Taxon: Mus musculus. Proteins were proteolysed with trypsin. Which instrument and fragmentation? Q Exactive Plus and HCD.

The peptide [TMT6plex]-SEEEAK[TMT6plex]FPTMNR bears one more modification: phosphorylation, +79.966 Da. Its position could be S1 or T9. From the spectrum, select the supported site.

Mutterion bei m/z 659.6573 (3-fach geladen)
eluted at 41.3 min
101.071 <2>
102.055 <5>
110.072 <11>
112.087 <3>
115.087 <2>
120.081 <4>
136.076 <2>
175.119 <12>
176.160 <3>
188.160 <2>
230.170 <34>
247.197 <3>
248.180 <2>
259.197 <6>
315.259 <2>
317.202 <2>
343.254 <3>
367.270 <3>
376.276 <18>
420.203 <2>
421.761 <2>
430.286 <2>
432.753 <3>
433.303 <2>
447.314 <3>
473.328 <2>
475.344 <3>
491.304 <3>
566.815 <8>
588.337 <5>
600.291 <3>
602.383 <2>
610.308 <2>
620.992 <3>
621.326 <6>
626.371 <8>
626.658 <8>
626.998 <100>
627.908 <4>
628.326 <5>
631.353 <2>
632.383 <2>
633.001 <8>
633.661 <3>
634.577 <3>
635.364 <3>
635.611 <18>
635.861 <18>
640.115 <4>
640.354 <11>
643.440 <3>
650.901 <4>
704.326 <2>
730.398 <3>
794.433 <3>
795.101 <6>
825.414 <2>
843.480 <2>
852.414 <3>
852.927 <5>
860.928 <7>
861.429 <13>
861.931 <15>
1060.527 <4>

The modification must be on T9, not on S1, to fit b1 at 317.202, b6 2+ at 566.815 and b7 2+ at 640.354. T9 carries the modification: [TMT6plex]-SEEEAK[TMT6plex]FPT[Phospho]MNR.

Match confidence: 99%
Peaks accounted for:
m/z 175.12: y1
m/z 420.20: y3
m/z 317.20: b1
m/z 704.33: b4
m/z 566.82: b6 2+
m/z 640.35: b7 2+
m/z 600.29: y5-H3PO4
m/z 588.34: y8-H3PO4 2+
m/z 730.40: b9-H3PO4 2+
m/z 627.00: p-H3PO4 3+
m/z 602.38: int K[TMT6plex]FP
m/z 102.06: imm(E)
m/z 112.09: imm(R-NH3)
m/z 120.08: imm(F)
m/z 230.17: tag ion